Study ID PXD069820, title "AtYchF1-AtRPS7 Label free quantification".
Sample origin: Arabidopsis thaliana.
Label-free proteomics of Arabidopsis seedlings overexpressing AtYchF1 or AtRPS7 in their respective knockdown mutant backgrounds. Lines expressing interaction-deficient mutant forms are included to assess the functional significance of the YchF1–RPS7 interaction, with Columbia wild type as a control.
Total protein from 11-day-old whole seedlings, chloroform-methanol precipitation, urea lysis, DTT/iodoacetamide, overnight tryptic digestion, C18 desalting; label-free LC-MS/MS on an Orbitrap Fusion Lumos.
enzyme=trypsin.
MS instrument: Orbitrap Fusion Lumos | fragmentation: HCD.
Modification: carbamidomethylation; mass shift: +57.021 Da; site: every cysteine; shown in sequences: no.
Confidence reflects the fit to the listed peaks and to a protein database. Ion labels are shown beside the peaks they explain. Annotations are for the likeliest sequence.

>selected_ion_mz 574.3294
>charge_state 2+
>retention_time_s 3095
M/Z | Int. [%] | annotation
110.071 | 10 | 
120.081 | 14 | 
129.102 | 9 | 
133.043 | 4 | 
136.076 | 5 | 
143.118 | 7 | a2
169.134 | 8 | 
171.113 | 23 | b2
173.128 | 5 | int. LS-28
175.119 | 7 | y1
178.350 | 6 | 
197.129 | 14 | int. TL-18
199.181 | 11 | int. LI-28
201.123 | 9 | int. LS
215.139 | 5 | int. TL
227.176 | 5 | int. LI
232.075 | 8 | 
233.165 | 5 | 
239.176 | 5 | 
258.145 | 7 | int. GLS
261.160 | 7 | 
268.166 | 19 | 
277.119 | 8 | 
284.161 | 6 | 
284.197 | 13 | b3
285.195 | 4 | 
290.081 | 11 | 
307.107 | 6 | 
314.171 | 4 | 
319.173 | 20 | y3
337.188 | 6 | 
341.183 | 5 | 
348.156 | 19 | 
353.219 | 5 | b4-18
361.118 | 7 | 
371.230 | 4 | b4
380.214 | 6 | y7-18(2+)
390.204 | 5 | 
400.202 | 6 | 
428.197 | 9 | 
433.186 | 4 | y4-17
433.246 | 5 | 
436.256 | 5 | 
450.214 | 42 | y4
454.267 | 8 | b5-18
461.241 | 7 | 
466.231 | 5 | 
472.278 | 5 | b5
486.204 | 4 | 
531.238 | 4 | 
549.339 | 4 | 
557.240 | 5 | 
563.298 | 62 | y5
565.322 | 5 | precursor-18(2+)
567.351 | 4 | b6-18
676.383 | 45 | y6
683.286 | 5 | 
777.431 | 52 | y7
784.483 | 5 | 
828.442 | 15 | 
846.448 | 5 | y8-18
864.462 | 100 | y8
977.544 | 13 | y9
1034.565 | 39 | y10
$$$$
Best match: LGLSTLIMGSR
P(correct): 99%
Other candidates: nothing close
Calculated mass: 1146.6431 Da; Backbone bonds with an ion: 9 of 10; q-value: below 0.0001; Measured neutral mass: 1146.644 Da; Residues the ladder does not order: G9-S10